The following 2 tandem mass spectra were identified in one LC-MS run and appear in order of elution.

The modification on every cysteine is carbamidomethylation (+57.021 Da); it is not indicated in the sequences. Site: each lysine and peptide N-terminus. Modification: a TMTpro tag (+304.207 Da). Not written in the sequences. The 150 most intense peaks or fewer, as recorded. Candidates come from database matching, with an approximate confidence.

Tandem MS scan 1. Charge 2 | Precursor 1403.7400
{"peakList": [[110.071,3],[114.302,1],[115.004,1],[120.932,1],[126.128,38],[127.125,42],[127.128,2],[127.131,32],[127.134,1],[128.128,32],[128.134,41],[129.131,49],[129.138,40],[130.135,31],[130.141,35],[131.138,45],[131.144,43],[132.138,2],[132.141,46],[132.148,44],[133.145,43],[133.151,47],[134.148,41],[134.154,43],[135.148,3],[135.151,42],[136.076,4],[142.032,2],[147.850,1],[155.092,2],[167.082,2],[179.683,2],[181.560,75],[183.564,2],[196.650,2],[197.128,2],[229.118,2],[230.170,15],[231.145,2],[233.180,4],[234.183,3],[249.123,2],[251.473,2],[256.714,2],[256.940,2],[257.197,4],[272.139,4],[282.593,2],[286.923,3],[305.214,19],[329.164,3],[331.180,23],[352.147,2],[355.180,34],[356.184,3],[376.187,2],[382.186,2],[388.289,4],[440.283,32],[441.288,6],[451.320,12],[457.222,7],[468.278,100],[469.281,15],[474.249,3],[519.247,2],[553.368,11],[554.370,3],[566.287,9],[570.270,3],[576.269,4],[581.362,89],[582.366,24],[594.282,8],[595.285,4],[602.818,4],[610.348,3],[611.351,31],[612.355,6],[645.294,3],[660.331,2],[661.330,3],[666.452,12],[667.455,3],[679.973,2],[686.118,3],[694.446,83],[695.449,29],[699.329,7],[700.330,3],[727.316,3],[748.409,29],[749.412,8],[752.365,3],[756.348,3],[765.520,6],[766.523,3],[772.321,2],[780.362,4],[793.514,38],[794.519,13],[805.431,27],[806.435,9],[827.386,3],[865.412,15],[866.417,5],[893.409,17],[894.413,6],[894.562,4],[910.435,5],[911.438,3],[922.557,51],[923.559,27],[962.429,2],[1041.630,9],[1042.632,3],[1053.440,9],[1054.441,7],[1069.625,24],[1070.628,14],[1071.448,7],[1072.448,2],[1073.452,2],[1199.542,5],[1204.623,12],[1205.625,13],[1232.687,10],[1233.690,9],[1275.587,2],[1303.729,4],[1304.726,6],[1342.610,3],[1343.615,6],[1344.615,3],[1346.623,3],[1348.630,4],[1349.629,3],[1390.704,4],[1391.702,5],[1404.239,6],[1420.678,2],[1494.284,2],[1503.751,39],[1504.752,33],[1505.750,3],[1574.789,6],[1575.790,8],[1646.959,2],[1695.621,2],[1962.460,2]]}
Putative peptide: YLLVEFYAPWCGHCKALA (prob. 90%)
Molecular formula: C120[13C]14H198N26[15N]4O31S2 | Theoretical neutral mass: 2805.4632 Da | Mass error: +0.8 ppm | Intensity explained: 72% | Source protein: Protein disulfide-isomerase (P4HB, P07237) | Position in protein: 43-60
Marked peaks:
- 110.07: H immonium
- 126.13: reporter
- 127.13: reporter
- 127.13: reporter
- 127.13: reporter
- 127.13: reporter
- 128.13: reporter
- 128.13: reporter
- 129.13: reporter
- 129.14: reporter
- 130.14: reporter
- 130.14: reporter
- 131.14: reporter
- 131.14: reporter
- 132.14: reporter
- 132.14: reporter
- 132.15: reporter
- 133.15: reporter
- 133.15: reporter
- 134.15: reporter
- 134.15: reporter
- 135.15: reporter
- 135.15: reporter
- 136.08: Y immonium
- 229.12: internal VE
- 305.21: whole tag
- 376.19: internal VEF
- 440.28: a1
- 441.29: a1 isotope
- 468.28: b1
- 469.28: b1 isotope
- 553.37: a2
- 554.37: a2 isotope
- 581.36: b2
- 582.37: b2 isotope
- 666.45: a3
- 667.46: a3 isotope
- 694.45: b3
- 695.45: b3 isotope
- 765.52: a4
- 766.52: a4 isotope
- 793.51: b4
- 794.52: b4 isotope
- 894.56: a5
- 922.56: b5
- 923.56: b5 isotope
- 1041.63: a6
- 1042.63: a6 isotope
- 1069.63: b6
- 1070.63: b6 isotope
- 1232.69: b7
- 1233.69: b7 isotope
- 1303.73: b8
- 1304.73: b8 isotope
- 1503.75: y10
- 1504.75: y10 isotope
- 1505.75: y10 2nd isotope
- 1574.79: y11
- 1575.79: y11 isotope

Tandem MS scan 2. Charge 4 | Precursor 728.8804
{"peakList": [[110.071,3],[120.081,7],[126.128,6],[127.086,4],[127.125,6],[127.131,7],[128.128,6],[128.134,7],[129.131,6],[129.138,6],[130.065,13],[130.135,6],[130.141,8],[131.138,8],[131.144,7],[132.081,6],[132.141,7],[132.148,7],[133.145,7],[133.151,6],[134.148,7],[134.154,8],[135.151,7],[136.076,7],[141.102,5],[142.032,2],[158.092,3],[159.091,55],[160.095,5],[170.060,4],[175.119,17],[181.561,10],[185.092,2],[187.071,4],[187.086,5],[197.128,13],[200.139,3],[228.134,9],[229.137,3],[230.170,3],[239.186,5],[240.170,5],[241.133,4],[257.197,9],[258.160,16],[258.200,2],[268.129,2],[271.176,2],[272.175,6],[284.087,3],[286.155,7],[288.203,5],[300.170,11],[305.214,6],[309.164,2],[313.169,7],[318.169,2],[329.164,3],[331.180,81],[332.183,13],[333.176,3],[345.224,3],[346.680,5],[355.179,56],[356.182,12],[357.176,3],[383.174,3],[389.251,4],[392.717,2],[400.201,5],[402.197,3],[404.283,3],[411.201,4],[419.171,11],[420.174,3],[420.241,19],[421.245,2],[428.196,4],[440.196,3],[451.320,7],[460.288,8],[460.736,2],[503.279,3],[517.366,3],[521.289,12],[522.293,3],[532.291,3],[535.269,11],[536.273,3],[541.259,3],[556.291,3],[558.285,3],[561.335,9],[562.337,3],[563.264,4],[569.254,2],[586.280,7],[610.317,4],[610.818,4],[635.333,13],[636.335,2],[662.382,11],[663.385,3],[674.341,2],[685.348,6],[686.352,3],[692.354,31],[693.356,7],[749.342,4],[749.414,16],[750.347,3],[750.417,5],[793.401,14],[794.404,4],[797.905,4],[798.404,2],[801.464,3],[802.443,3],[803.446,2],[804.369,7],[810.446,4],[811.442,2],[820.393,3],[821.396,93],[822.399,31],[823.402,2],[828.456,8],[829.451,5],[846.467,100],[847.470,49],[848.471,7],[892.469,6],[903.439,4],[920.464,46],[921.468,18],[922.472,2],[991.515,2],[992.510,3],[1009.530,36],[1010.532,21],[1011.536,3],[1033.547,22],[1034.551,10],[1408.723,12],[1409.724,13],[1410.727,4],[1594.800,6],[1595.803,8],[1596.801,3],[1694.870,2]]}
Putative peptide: DTNGENIAESLVAEGLATRREGM[Oxidation]R via the M+3 peak (prob. 85%)
Molecular formula: C112[13C]7H202N36[15N]2O44S | Theoretical neutral mass: 2908.4633 Da | Intensity explained: 28% | Source protein: Staphylococcal nuclease domain-containing protein 1 (SND1, Q7KZF4) | Position in protein: 117-140
Marked peaks:
- 126.13: reporter
- 127.13: reporter
- 127.13: reporter
- 128.13: reporter
- 128.13: reporter
- 129.13: reporter
- 129.14: reporter
- 130.14: reporter
- 130.14: reporter
- 131.14: reporter
- 131.14: reporter
- 132.14: reporter
- 132.15: reporter
- 133.15: reporter
- 133.15: reporter
- 134.15: reporter
- 134.15: reporter
- 135.15: reporter
- 158.09: y1-NH3
- 175.12: y1
- 305.21: whole tag
- 402.20: y6-NH3^2+
- 420.24: b1
- 421.25: b1 isotope
- 503.28: b2-H2O
- 521.29: b2
- 522.29: b2 isotope
- 635.33: b3
- 636.34: b3 isotope
- 674.34: b4-H2O
- 692.35: b4
- 693.36: b4 isotope
- 793.40: a5
- 794.40: a5 isotope
- 804.37: b5-NH3
- 821.40: b5
- 822.40: b5 isotope
- 823.40: b5 2nd isotope
- 992.51: y8

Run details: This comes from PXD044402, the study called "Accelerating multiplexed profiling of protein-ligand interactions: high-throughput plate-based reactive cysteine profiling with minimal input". The sample was sourced from Homo sapiens. The study develops a plate-based, low-input, 18-plex TMT reactive cysteine profiling platform and uses it to screen electrophile libraries and covalent drugs for cysteine engagement in native human cell proteomes. Compound-treated lysates are labelled with a desthiobiotin iodoacetamide probe, multiplexed with TMT, enriched on streptavidin and analysed by LC-MS/MS. Sample conditions: strain: HEK293T; material: cell lysate; extract: DBIA-labelled cysteine peptides, streptavidin enrichment. enzyme=trypsin. Data were collected with HCD fragmentation on Orbitrap Eclipse.